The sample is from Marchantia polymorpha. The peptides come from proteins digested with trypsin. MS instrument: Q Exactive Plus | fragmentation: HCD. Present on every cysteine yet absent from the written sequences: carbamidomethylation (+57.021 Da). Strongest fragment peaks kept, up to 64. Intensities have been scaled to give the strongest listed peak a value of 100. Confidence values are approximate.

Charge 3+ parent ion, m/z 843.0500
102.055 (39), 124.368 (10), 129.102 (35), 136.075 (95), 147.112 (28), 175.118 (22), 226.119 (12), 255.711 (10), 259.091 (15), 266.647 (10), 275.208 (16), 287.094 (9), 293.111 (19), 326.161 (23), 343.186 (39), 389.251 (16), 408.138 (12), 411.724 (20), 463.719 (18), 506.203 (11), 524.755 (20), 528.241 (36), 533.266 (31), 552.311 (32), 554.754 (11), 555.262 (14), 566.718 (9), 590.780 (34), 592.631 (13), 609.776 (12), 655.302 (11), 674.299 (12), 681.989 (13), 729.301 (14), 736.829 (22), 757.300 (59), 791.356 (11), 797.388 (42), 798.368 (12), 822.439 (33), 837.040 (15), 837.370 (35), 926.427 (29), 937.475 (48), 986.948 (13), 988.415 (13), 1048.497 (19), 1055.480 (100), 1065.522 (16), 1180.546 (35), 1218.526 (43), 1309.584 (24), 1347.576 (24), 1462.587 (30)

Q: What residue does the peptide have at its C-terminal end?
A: Lysine, written K.

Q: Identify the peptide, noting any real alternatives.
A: WRPDLEEEYEDQDGNVYNKK (confidence 0.99)

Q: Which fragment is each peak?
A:
mz,ion
102.055,E immonium
129.102,y1-H2O
136.075,Y immonium
147.112,y1
259.091,int EE
275.208,y2
287.094,int DGN
293.111,int EY
326.161,b2-NH3
343.186,b2
389.251,y3
408.138,int YED
411.724,y7²⁺
463.719,b7²⁺
524.755,y9-NH3²⁺
528.241,b8²⁺
533.266,y9²⁺
552.311,y4
555.262,b4
590.780,y10²⁺
609.776,b9²⁺
655.302,y11²⁺
674.299,b10²⁺
736.829,y12²⁺
797.388,b6
822.439,y7
837.040,prec-H2O³⁺
837.370,prec-NH3³⁺
926.427,b7
937.475,y8
986.948,y16²⁺
988.415,b16²⁺
1048.497,y9-NH3
1055.480,b8
1065.522,y9
1180.546,y10
1218.526,b9
1309.584,y11
1347.576,b10
1462.587,b11

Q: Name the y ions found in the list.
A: y1, y2, y3, y4, y7, y8, y9, y10, y11, y12 and y16.

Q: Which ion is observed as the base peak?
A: Ion: b8. m/z: 1055.480. Corresponds to the first 8 residues (WRPDLEEE), charge 1+.